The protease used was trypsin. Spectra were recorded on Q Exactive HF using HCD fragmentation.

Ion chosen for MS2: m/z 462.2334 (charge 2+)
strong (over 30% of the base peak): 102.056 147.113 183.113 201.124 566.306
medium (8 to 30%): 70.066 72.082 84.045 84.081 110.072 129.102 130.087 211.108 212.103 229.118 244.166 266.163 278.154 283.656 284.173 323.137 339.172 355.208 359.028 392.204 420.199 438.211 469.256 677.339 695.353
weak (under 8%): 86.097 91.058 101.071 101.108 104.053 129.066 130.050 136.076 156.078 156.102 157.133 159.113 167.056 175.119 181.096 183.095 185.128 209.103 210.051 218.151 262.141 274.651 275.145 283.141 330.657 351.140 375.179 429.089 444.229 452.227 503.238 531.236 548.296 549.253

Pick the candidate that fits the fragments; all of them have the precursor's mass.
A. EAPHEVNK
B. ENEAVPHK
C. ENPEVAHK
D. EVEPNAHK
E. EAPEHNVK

The answer is EVEPNAHK, option D. Matches (b and y ions) = 1 for A, 2 for B, 3 for C, 8 for D and 1 for E.

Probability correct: 0.99
Explained peaks:
- y1, 147.113
- y2, 284.173
- y3, 355.208
- y4, 469.256
- y5, 566.306
- y5 2+, 283.656
- y6, 695.353
- b2, 229.118
- y1-H2O, 129.102
- y1-NH3, 130.087
- y2-H2O, 266.163
- y4-NH3, 452.227
- y5-NH3 2+, 275.145
- y6-H2O, 677.339
- y6-H2O 2+, 339.172
- b2-H2O, 211.108
- a1, 102.056
- a2, 201.124
- AH internal, 209.103
- PN internal, 212.103
- PNA internal, 283.141
- PNAH internal, 420.199
- imm P, 70.066
- imm V, 72.082
- imm E-H2O, 84.045
- imm K-NH3, 84.081
- imm K, 101.108
- imm H, 110.072